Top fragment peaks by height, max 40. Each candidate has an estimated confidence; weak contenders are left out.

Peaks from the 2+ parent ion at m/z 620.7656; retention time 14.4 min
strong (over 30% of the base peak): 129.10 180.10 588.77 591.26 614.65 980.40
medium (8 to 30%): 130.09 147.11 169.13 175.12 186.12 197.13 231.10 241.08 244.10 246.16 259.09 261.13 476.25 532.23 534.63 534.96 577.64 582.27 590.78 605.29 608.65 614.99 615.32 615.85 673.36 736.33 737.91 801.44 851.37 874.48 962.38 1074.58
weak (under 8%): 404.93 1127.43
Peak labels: y1 (175.12) | y2 (246.16) | y4 (476.25) | y5 (605.29) | y6 (736.33) | y7 (851.37) | y8 (980.40) | y9 (1127.43) | b2 (261.13) | y8-H2O (962.38) | b2-CH4SO (197.13) | p-CH4SO^2+ (588.77)
Assignment: LM[+15.9949]EDMETEAR [99%]
Monoisotopic mass: 1239.5111 Da; Bond coverage: 8 of 9; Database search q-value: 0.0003; Neutral mass: 1239.517 Da; Residues whose order the peaks leave open: T7-E8

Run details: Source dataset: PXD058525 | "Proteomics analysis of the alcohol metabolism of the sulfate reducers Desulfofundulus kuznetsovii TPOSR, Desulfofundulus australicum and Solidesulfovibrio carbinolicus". Sample conditions: material: cells; genotype: wild type; treatment: electron donor: methanol; dose: 20 mM; medium: sulfate basal medium with cobalt and vitamin B12; time: mid-exponential phase. Proteins were cut into peptides with trypsin. Fragmentation by HCD; spectra measured on Orbitrap Exploris 480.